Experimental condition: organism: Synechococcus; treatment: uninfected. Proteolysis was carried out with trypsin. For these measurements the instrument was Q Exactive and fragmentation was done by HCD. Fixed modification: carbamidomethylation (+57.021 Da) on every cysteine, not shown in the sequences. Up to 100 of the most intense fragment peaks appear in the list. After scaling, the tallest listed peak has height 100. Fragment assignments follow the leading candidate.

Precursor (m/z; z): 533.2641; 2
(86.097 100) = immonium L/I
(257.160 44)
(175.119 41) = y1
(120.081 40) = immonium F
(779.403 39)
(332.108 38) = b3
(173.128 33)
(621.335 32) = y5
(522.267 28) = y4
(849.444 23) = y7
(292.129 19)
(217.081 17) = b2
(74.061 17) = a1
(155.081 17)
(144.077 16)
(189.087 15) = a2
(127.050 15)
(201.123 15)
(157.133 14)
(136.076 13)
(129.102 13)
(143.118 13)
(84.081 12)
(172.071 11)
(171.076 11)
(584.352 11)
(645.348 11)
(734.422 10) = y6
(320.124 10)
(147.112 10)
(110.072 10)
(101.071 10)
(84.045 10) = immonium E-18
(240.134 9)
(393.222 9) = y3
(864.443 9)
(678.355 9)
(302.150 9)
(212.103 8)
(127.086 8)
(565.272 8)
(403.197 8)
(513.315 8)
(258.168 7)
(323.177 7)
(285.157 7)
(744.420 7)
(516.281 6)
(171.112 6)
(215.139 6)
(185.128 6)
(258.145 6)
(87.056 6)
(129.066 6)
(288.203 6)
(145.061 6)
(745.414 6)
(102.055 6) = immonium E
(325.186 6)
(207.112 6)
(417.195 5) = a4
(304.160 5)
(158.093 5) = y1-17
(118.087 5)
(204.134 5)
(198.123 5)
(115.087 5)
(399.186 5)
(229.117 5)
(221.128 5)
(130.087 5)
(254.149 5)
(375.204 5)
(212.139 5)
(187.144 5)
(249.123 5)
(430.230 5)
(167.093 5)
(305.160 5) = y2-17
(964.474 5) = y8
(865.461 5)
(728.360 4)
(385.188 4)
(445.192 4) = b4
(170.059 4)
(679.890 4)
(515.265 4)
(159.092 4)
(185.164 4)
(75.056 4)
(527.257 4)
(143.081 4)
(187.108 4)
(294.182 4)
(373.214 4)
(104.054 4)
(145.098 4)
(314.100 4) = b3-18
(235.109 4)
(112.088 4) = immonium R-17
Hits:
1) TDDLVEAFR: 0.99
Intensity explained: 38%; Precursor neutral mass: 1064.514 Da; Order taken from the database: A7-F8